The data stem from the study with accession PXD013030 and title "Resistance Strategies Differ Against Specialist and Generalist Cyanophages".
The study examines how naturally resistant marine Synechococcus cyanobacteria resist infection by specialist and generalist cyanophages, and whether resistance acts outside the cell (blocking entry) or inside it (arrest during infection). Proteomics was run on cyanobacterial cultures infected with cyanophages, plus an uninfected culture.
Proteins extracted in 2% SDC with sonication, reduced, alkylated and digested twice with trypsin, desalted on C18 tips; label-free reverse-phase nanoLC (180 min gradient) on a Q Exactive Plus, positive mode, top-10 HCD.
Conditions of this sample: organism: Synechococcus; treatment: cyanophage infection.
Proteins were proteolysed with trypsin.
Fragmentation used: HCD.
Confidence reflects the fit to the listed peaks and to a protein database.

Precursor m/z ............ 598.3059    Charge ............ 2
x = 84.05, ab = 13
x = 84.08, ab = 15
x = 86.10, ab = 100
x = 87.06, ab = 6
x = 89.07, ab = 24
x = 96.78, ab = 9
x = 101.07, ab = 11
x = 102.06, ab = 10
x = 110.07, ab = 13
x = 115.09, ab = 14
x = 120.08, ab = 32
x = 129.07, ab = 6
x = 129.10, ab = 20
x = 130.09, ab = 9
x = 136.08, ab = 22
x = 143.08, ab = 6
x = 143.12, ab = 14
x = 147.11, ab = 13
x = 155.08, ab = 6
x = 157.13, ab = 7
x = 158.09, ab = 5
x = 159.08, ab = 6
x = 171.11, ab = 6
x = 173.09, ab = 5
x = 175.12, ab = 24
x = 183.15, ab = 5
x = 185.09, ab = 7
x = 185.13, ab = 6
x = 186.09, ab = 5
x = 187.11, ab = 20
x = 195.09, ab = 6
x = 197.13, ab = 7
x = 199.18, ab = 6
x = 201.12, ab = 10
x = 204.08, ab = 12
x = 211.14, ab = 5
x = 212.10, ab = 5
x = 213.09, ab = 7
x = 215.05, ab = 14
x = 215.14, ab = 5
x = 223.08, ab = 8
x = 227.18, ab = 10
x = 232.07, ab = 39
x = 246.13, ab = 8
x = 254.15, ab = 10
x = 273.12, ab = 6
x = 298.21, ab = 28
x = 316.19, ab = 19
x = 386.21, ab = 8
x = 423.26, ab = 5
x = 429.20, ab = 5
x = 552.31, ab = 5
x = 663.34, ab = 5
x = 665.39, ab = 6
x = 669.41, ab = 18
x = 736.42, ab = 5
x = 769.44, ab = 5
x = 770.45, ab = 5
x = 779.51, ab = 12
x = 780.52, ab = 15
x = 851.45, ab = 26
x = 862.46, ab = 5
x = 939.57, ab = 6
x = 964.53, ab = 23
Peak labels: 147.11 = y1 +K, 423.26 = y3 +YL, 552.31 = y4 +E, 665.39 = y5 +I, 736.42 = y6 +A, 851.45 = y7 +N[+0.9840], 964.53 = y8 +L, 232.07 = b2 +AC[+57.0215], 129.10 = y1-H2O, 130.09 = y1-NH3, 204.08 = a2, 429.20 = internal-N[+0.9840]AIE, 84.05 = immonium E-H2O, 84.08 = immonium K-NH3, 86.10 = immonium L/I, 102.06 = immonium E, 136.08 = immonium Y
Peptide: AC[+57.0215]LN[+0.9840]AIEYLK 0.99
Explained intensity: 41%
Cleavages seen: 7 of 9